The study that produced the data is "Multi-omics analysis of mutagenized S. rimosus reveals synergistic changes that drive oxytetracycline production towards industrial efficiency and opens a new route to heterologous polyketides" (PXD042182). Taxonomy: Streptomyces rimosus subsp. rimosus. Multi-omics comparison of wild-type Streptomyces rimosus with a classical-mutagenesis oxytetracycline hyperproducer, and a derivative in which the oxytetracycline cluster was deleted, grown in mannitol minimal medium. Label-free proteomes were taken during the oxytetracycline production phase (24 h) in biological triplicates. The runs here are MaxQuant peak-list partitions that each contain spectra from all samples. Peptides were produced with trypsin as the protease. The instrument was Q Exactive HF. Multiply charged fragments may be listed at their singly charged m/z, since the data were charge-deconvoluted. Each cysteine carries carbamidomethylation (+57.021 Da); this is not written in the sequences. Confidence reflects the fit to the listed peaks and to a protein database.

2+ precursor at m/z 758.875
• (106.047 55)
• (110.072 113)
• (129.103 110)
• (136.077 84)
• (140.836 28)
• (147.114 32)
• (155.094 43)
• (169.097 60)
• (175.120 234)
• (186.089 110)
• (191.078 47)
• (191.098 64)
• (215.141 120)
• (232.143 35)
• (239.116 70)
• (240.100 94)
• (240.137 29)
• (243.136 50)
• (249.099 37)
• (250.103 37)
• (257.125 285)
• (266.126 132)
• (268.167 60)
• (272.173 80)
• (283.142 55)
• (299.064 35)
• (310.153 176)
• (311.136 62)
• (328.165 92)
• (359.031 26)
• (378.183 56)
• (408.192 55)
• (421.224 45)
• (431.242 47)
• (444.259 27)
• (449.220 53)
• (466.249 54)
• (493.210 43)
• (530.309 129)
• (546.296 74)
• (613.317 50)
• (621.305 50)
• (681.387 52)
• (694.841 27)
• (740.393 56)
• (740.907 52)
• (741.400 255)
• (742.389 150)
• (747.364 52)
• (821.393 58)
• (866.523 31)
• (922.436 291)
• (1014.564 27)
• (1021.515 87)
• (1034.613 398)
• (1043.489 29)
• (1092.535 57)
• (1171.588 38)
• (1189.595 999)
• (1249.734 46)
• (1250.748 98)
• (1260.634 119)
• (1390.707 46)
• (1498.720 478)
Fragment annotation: y1 +K at 147.114, y3 +CA at 378.183, y4 +D at 493.210, y5 +K at 621.305, y7 +AE at 821.393, y8 +T at 922.436, y10 +AV at 1092.535, y11 +P at 1189.595, y12 +A at 1260.634, b2 +QG at 186.089, b3 +A at 257.125, b4 +A at 328.165, y1-H2O at 129.103, y11-H2O at 1171.588, b3-H2O at 239.116, b3-NH3 at 240.100, b4-H2O at 310.153, b4-NH3 at 311.136, b5-NH3 at 408.192, AP internal at 169.097, AAP internal at 240.137, PAV internal at 268.167
Proposed sequence: QGAAPAVTAEKDCAK
Match probability: 0.99
Mods: only the fixed ones | Theoretical neutral mass: 1515.7351 Da | Explained intensity: 45% | Bonds covered: 10 of 14 | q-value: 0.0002 | Protein match: TQXA domain-containing protein (SRIMR7_26685, A0ABY3Z6I0) | Protein positions: 316-330 | Organism: Streptomyces rimosus | Precursor neutral mass: 1515.735 Da